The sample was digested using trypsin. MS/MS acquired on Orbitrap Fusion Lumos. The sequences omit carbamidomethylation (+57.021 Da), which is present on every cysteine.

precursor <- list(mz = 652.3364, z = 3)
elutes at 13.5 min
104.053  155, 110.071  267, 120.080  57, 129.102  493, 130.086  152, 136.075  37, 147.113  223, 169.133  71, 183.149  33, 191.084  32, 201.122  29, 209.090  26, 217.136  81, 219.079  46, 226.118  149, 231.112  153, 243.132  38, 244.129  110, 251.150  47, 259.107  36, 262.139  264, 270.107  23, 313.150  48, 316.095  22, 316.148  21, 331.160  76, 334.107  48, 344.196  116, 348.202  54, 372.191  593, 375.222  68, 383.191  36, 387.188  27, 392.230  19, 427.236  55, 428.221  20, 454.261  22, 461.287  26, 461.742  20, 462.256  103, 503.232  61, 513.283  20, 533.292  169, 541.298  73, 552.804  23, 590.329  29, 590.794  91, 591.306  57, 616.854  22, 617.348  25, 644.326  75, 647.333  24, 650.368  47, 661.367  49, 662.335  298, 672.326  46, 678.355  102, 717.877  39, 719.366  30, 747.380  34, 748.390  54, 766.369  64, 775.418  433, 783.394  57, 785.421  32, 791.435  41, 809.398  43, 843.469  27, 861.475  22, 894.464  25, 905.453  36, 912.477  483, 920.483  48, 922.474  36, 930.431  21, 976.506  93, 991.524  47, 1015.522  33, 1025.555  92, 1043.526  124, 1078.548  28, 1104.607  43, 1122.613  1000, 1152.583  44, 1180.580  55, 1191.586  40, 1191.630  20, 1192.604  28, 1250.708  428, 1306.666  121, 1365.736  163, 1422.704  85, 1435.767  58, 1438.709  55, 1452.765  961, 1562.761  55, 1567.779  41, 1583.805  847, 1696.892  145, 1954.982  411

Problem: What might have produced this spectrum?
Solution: (pyro)-QFLMSDKPLHLEASLDK (99%)

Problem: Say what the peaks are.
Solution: 1122.613 = y10; 1452.765 = y13; 1583.805 = y14; 372.191 = b3; 129.102 = y1-H2O; 912.477 = y8; 775.418 = y7; 1250.708 = y11; 1954.982 = prec; 662.335 = y6; 110.071 = immonium H; 262.139 = y2; 147.113 = y1; 533.292 = y5; 1365.736 = y12; 104.053 = immonium M; 231.112 = a2; 130.086 = y1-NH3; 1696.892 = y15; 1043.526 = b9; 344.196 = a3; 244.129 = y2-H2O; 462.256 = y4; 1025.555 = y9; 590.794 = b10 2+; 1422.704 = b12; 331.160 = int(SDK); 644.326 = y6-H2O; 375.222 = y3; 503.232 = b4; 783.394 = y14-H2O 2+; 120.080 = immonium F; 1180.580 = b10; 1562.761 = b14-H2O; 348.202 = int(PLH); 661.367 = int(PLHLEA); 313.150 = int(SDK-H2O); 334.107 = int(MSD); 251.150 = int(LH); 219.079 = int(MS); 1152.583 = a10; 1104.607 = y10-H2O; 717.877 = y13-H2O 2+; 243.132 = int(LE); 259.107 = b2; 747.380 = b13 2+; 1015.522 = a9; 191.084 = int(MS-CO); 590.329 = int(PLHLE); 201.122 = int(SL); 387.188 = int(ASLD); 461.287 = int(PLHL); 894.464 = y8-H2O; 617.348 = y11-NH3 2+; 647.333 = b11 2+; 552.804 = y10-H2O 2+; 316.095 = int(MSD-H2O); 454.261 = int(DKPL); 616.854 = y11-H2O 2+; 316.148 = int(SLD); 930.431 = b8; 513.283 = y9 2+

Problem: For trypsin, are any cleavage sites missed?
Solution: Missed sites: 0.

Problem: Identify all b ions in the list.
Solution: b2, b3, b4, b8, b9, b10, b11, b12 and b13.

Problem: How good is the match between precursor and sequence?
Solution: Error +0.2 ppm vs. calculated m/z 652.3363.

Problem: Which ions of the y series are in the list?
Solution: y1, y2, y3, y4, y5, y6, y7, y8, y9, y10, y11, y12, y13, y14 and y15.